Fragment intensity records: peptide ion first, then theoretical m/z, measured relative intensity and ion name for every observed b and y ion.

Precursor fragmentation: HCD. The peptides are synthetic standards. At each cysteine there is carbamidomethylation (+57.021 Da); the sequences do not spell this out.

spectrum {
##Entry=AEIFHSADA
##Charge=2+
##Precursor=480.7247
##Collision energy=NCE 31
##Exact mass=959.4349
MZ  Int.  Ion
201.087  100  b2
205.082  30  y2
314.171  7  b3
363.151  1  y4
380.685  4  y7++
500.210  53  y5
598.298  7  b5
647.278  41  y6
685.330  10  b6
756.367  4  b7
760.362  56  y7
871.394  22  b8
889.405  8  y8
}

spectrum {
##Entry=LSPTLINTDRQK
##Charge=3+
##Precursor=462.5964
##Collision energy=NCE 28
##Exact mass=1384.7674
MZ  Int.  Ion
138.089  1  y2++
147.113  5  y1
201.123  19  b2
216.140  2  y3++
275.171  1  y2
324.177  1  y5++
399.224  1  b4
431.272  5  y3
437.741  6  y7++
494.283  19  y8++
512.308  1  b5
544.807  34  y9++
546.299  3  y4
593.333  100  y10++
620.338  1  b11++
636.849  25  y11++
647.347  6  y5
761.390  16  y6
874.474  12  y7
987.558  6  y8
1088.606  3  y9
}

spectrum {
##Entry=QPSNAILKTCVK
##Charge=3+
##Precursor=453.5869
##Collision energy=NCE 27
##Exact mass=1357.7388
MZ  Int.  Ion
147.113  10  y1
226.119  1  b2
246.181  2  y2
254.133  1  y4++
318.181  11  y5++
374.723  22  y6++
406.212  6  y3
431.265  16  y7++
466.784  30  y8++
498.231  1  b5
507.260  33  y4
523.805  23  y9++
567.321  100  y10++
606.824  3  b11++
615.847  7  y11++
635.354  31  y5
748.439  35  y6
861.523  5  y7
932.560  3  y8
}

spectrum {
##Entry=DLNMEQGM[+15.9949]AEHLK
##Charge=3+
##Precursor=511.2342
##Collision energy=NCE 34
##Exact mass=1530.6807
MZ  Int.  Ion
147.113  100  y1
229.118  55  b2
260.197  31  y2
299.171  3  y5++
343.161  22  b3
372.689  5  y6++
397.256  23  y3
401.200  10  y7++
465.229  10  y8++
526.298  12  y4
529.750  10  y9++
595.271  10  y10++
597.336  22  y5
744.371  5  y6
801.392  29  y7
929.451  9  y8
1058.494  10  y9
}